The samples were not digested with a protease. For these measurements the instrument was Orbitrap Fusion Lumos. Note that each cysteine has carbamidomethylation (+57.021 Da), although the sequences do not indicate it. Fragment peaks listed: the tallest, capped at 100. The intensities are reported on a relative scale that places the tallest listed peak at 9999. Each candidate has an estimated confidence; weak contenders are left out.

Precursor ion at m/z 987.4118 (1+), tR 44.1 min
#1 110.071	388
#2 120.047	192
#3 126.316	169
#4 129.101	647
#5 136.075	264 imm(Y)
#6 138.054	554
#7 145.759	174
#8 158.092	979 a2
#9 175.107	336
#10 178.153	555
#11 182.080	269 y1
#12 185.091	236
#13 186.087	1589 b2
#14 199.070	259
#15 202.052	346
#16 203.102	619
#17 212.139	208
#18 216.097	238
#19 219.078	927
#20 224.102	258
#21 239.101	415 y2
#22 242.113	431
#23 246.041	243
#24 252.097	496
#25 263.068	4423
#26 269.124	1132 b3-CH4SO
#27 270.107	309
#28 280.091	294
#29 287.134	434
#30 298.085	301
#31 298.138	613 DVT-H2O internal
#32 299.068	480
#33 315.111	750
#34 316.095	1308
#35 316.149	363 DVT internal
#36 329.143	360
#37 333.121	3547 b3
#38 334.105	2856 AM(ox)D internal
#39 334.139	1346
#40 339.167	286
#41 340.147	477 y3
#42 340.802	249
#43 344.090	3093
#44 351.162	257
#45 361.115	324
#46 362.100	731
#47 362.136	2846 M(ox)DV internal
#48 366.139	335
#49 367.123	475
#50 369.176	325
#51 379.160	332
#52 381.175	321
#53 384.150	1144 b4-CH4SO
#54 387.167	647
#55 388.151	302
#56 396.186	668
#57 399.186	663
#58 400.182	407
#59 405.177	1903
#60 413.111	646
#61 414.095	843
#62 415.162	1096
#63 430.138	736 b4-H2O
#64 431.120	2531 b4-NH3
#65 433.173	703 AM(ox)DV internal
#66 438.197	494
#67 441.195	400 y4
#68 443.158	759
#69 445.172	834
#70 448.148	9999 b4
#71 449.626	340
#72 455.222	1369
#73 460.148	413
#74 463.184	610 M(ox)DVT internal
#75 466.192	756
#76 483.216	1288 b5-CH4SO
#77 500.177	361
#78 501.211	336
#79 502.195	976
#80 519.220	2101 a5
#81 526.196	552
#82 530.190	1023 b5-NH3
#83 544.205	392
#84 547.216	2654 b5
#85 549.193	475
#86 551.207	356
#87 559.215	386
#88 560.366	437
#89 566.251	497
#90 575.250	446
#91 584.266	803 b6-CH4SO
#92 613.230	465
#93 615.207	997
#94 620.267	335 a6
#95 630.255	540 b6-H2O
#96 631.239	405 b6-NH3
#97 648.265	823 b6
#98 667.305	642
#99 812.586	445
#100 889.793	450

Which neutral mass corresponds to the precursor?
The expression (m/z − 1.00728) × 1 evaluates to 986.405 Da.

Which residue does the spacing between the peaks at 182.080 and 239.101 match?
That is a gap of 57.021, so it matches glycine (G) (residue mass 57.021).

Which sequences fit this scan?
NAM(ox)DVTTGY [0.99]